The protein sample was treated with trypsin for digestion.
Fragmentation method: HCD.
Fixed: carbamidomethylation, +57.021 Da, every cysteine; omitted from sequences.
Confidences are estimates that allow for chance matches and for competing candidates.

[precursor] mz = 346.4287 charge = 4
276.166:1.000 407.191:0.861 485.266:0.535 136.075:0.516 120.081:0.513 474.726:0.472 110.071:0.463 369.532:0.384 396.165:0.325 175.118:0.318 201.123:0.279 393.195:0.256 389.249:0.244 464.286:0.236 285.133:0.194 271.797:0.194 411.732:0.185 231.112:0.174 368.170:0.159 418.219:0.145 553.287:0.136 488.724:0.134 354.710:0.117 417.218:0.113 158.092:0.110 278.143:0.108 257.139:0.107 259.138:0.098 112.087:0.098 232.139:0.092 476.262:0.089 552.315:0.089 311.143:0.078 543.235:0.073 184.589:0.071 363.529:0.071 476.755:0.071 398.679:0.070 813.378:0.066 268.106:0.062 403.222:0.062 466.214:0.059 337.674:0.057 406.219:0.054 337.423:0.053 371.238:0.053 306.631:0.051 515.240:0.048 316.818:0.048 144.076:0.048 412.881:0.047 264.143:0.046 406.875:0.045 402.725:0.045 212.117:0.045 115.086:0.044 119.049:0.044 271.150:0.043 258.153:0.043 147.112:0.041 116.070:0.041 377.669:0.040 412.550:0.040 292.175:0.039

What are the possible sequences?
EFHFNRYLTR (99%)

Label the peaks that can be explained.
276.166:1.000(y2) 407.191:0.861(b6-H2O++) 485.266:0.535(y7++) 136.075:0.516(imm Y) 120.081:0.513(imm F) 474.726:0.472(unassigned) 110.071:0.463(imm H) 369.532:0.384(y8+++) 396.165:0.325(b3-H2O) 175.118:0.318(y1) 201.123:0.279(unassigned) 393.195:0.256(unassigned) 389.249:0.244(y3) 464.286:0.236(unassigned) 285.133:0.194(int(FH)) 271.797:0.194(unassigned) 411.732:0.185(y6++) 231.112:0.174(unassigned) 368.170:0.159(unassigned) 418.219:0.145(int(FNR)) 553.287:0.136(unassigned) 488.724:0.134(b7-H2O++) 354.710:0.117(y5++) 417.218:0.113(unassigned) 158.092:0.110(y1-NH3) 278.143:0.108(unassigned) 257.139:0.107(int(FH-CO)) 259.138:0.098(y2-NH3) 112.087:0.098(imm R-NH3) 232.139:0.092(unassigned) 476.262:0.089(y7-H2O++) 552.315:0.089(y4) 311.143:0.078(unassigned) 543.235:0.073(b4-H2O) 184.589:0.071(unassigned) 363.529:0.071(unassigned) 476.755:0.071(y7-NH3++) 398.679:0.070(unassigned) 813.378:0.066(b6-H2O) 268.106:0.062(unassigned) 403.222:0.062(y6-NH3++) 466.214:0.059(unassigned) 337.674:0.057(unassigned) 406.219:0.054(unassigned) 337.423:0.053(unassigned) 371.238:0.053(y3-H2O) 306.631:0.051(unassigned) 515.240:0.048(unassigned) 316.818:0.048(unassigned) 144.076:0.048(unassigned) 412.881:0.047(unassigned) 264.143:0.046(unassigned) 406.875:0.045(unassigned) 402.725:0.045(y6-H2O++) 212.117:0.045(unassigned) 115.086:0.044(unassigned) 119.049:0.044(unassigned) 271.150:0.043(int(NR)) 258.153:0.043(y2-H2O) 147.112:0.041(unassigned) 116.070:0.041(unassigned) 377.669:0.040(unassigned) 412.550:0.040(unassigned) 292.175:0.039(unassigned)

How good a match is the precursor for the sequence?
Calculation gives m/z 346.4296, hence an error of -2.5 ppm.

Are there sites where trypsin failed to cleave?
1 missed, following R6.